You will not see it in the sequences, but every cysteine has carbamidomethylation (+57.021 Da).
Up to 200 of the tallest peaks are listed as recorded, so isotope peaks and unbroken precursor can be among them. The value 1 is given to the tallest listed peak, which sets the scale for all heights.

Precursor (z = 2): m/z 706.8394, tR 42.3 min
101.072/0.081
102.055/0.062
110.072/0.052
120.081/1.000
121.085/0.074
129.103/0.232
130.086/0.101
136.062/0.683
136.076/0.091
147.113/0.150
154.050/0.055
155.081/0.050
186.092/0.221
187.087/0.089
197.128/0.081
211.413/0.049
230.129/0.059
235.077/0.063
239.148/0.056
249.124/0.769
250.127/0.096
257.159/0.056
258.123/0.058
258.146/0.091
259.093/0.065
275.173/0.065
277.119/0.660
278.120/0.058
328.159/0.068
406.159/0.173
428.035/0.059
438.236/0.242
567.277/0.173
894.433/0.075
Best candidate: FEELNNVEYQK [confident]
Mods: none
Chemical formula: C63H93N15O22
Theoretical neutral mass: 1411.6620 Da
Matched intensity: 73%
Backbone bonds with an ion: 7 of 10
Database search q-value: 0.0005
Residues whose order the peaks leave open: F1-E2, N5-V7
Peak labels: 147.113 = y1+; 275.173 = y2+; 438.236 = y3+; 567.277 = y4+; 894.433 = y7+; 277.119 = b2+; 406.159 = b3+; 129.103 = y1-H2O+; 130.086 = y1-NH3+; 258.146 = y2-NH3+; 249.124 = a2+; 259.093 = internal-EE; 328.159 = internal-NNV; 101.072 = Q immonium; 102.055 = E immonium; 120.081 = F immonium; 136.076 = Y immonium; 121.085 = F immonium 13C; 250.127 = a2+ 13C; 278.120 = b2+ 13C

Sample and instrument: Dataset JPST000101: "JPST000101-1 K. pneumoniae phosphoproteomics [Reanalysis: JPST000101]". The sample derives from Klebsiella pneumoniae. Digestion protease: trypsin. The spectra were recorded on TripleTOF 5600.